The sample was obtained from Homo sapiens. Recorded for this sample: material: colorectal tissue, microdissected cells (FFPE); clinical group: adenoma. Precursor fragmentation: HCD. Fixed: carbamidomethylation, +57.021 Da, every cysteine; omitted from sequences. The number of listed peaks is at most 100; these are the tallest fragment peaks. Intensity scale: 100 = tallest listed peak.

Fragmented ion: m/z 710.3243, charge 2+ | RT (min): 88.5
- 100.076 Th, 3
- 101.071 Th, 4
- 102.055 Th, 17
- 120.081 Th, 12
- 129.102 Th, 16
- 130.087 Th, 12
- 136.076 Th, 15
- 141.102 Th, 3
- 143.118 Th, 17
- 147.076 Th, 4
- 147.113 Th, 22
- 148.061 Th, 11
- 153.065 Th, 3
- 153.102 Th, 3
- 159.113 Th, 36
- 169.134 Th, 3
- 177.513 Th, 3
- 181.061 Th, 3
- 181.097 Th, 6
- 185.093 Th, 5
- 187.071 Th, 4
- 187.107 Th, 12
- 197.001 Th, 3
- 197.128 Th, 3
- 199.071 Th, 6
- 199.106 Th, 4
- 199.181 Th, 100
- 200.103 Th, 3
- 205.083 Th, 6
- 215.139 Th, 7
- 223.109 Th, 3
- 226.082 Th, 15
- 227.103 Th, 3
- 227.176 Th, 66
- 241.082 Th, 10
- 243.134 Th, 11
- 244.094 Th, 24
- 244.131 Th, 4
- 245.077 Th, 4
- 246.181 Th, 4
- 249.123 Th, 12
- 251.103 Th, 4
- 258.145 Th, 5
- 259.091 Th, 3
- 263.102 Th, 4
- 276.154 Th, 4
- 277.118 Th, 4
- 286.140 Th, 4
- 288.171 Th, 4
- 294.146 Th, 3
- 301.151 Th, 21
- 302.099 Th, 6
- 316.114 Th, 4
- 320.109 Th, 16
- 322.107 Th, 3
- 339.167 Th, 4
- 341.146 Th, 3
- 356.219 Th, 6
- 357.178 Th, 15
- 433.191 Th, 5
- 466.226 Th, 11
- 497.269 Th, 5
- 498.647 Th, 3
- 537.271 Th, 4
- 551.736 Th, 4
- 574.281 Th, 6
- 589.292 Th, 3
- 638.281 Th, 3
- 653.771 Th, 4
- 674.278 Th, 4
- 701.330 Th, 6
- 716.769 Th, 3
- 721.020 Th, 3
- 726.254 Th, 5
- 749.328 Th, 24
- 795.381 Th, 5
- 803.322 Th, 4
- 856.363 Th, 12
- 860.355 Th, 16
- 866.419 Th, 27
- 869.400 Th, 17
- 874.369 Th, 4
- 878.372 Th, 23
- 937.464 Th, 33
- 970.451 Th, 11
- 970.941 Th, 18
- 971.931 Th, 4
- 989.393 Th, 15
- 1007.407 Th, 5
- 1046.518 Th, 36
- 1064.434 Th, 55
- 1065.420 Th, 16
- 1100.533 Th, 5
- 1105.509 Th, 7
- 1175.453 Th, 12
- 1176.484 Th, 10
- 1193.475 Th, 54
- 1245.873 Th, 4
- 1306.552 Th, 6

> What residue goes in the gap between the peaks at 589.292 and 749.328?
Between the peaks lies a gap of 160.036, matching cysteine (C) with carbamidomethylation, for which the residue mass is 160.031.

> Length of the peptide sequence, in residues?
Residues: 12.

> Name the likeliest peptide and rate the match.
- LLEGEECRLN(deam)GE (confidence 99%)

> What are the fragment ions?
a2 199.181 | b2 227.176 | y9 1064.434 | y10 1193.475 | y6 749.328 | y7 878.372 | Imm-E 102.055 | y3 320.109 | y7-18 860.355 | y8-18 989.393 | y10-18 1175.453 | y1 148.061 | LE internal 243.134 | EE-18 internal 241.082 | LE-28 internal 215.139 | y11 1306.552 | b3 356.219 | y3-18 302.099 | precursor-18^2+ 701.330 | y2 205.083 | y8 1007.407 | y4 433.191 | b9 1100.533 | y11^2+ 653.771 | EGE internal 316.114 | LN(deam)G internal 286.140 | y2-18 187.071 | y5 589.292 | EE internal 259.091

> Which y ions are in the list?
y1, y2, y3, y4, y5, y6, y7, y8, y9, y10 and y11.

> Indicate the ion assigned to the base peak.
It is a2 at m/z 199.181: the first 2 residues (LL), charge 1+, minus CO.